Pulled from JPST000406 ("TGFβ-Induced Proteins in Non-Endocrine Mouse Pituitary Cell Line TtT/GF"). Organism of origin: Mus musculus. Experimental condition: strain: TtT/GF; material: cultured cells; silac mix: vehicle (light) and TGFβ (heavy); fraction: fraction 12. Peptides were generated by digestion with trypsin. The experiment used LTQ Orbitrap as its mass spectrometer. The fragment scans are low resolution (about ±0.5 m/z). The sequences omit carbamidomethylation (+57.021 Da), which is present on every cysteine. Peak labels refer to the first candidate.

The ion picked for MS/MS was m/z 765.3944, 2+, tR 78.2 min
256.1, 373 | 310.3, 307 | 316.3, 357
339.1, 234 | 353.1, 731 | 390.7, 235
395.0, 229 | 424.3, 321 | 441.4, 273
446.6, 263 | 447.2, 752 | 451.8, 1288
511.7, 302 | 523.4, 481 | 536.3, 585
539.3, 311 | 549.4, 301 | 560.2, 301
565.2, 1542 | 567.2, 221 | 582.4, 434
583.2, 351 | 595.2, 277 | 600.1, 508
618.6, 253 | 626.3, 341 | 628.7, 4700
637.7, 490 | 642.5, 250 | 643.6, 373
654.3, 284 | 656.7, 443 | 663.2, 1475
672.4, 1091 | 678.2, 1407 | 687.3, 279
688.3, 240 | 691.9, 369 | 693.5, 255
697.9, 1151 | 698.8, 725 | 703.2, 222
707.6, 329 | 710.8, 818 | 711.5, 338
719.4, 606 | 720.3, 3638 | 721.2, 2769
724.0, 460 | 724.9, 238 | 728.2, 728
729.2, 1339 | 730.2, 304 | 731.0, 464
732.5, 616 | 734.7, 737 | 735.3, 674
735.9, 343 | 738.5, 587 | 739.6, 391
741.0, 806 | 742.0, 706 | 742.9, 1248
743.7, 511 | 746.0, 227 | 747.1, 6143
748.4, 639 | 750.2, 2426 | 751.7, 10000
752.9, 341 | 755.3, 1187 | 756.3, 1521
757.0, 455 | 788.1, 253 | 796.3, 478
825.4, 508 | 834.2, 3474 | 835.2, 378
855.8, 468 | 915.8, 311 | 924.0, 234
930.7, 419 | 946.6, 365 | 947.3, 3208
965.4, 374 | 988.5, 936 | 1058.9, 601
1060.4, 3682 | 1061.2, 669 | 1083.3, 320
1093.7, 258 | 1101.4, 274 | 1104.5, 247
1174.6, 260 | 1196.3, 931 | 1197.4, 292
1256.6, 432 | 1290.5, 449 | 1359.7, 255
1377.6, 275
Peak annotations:
447.2 y(3)+ +MYK(+6.02)
560.2 y(4)+ +L
720.3 y(5)+ +C
834.2 y(6)+ +N
947.3 y(7)+ +L
1060.4 y(8)+ +L
1256.6 y(10)+ +PV
628.7 y(10)++
672.4 y(11)++ +S
1083.3 b(10)+
1377.6 b(12)+ +MY
703.2 y(5)-NH3+
663.2 y(11)-H2O++
353.1 b(4)-H2O+
565.2 b(6)-H2O+
678.2 b(7)-H2O+
1196.3 b(11)-H2O+
756.3 precursor-H2O++
835.2 y(6)+ isotope
1061.2 y(8)+ isotope
Rank 1: EGSPVLLNCLMYK(+6.02) [high, 99%]
Share of listed intensity explained: 35%
Protein match: Dolichyl-diphosphooligosaccharide--protein glycosyltransferase subunit STT3A (Stt3a, P46978)
Position in protein: 629-641
Organism: Mus musculus
Order not shown by the fragments: E1-G2, P4-V5, M11-Y12